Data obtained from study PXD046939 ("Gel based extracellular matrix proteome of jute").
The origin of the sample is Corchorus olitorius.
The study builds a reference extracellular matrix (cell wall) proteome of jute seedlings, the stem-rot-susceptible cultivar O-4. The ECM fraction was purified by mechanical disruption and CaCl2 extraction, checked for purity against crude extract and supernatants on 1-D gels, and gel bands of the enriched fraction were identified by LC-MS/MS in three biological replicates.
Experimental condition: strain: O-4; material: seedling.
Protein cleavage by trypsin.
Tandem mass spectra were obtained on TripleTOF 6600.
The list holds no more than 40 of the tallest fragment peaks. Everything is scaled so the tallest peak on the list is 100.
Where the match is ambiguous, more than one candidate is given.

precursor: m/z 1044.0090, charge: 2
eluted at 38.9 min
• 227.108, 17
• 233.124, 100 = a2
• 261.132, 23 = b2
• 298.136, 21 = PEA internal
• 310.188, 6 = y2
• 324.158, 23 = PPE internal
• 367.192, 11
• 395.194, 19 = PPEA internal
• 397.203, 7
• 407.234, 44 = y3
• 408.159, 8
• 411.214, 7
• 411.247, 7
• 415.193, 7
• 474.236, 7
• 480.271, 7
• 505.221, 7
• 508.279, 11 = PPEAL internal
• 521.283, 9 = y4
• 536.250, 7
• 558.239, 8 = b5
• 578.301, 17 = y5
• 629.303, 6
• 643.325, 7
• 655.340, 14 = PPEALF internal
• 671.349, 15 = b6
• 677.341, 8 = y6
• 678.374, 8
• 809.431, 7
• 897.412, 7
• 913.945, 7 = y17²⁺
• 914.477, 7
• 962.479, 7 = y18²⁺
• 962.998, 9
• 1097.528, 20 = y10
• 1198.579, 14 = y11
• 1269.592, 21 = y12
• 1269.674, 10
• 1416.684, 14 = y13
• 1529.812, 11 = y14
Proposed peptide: YPPEALFATSGFEVGNPYK (prob. 0.99)
Modifications: none | Theoretical neutral mass: 2086.0048 Da | Intensity explained: 73% | Precursor neutral mass: 2086.003 Da